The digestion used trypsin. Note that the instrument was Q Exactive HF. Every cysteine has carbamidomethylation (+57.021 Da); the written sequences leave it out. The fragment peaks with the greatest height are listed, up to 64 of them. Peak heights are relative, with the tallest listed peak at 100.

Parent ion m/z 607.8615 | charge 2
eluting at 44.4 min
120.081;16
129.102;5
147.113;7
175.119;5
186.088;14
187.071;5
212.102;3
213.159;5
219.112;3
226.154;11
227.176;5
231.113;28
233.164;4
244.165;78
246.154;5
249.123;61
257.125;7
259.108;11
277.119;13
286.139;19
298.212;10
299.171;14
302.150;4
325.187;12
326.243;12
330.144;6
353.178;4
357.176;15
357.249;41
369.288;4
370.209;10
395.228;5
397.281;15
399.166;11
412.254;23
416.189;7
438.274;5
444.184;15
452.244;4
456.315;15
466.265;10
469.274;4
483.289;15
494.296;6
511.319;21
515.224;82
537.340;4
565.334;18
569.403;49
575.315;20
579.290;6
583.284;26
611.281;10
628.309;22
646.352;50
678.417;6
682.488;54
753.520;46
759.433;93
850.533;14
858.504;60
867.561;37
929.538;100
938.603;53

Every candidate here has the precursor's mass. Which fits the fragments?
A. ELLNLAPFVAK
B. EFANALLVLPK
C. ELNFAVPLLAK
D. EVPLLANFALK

Answer: B
Looking at matched b and y ions, we get 1 for A, 10 for B, 2 for C and 1 for D.

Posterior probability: 99%
Peak labels: {"y1+ +K": 147.113, "y2+ +P": 244.165, "y3+ +L": 357.249, "y4+ +V": 456.315, "y5+ +L": 569.403, "y6+ +L": 682.488, "y7+ +A": 753.520, "y8+ +N": 867.561, "y9+ +A": 938.603, "b2+ +EF": 277.119, "y1-H2O+": 129.102, "y2-H2O+": 226.154, "y8-NH3+": 850.533, "b2-H2O+": 259.108, "b3-H2O+": 330.144, "b4-H2O+": 444.184, "b5-H2O+": 515.224, "b6-H2O+": 628.309, "a2+": 249.123, "int AN": 186.088, "int LV": 213.159, "int FA": 219.112, "int LL": 227.176, "int ANA": 257.125, "int ALL": 298.212, "int NAL": 299.171, "int LLV": 326.243, "int ANAL": 370.209, "int ALLV": 397.281, "int NALL": 412.254, "immonium F": 120.081}